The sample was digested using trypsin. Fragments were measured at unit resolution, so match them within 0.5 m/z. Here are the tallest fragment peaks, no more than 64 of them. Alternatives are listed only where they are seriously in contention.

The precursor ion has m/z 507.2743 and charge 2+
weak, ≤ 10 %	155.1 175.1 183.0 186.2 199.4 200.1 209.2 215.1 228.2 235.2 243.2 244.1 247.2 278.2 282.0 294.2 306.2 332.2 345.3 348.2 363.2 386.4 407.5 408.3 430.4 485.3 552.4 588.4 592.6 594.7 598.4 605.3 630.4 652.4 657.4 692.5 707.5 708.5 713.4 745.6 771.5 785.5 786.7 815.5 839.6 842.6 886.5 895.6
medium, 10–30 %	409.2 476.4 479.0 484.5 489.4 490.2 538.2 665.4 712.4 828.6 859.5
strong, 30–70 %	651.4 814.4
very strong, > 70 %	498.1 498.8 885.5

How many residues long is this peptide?
Its length is 8 residues.

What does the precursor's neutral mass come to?
1012.534 Da, found by subtracting 1.00728 from the m/z and multiplying the difference by 2.

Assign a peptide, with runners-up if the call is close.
{"KAYLESFR": 0.99}

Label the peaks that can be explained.
y1+ = 175.1, y3+ = 409.2, y4+ = 538.2, y5+ = 651.4, y6+ = 814.4, y7+ = 885.5, b2+ = 200.1, b3+ = 363.2, b4+ = 476.4, b5+ = 605.3, b6+ = 692.5, b7+ = 839.6, b2-NH3+ = 183.0, b3-H2O+ = 345.3, prec-H2O++ = 498.1, y5+ isotope = 652.4, y6+ isotope = 815.5, y7+ isotope = 886.5

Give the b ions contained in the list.
b2, b3, b4, b5, b6 and b7.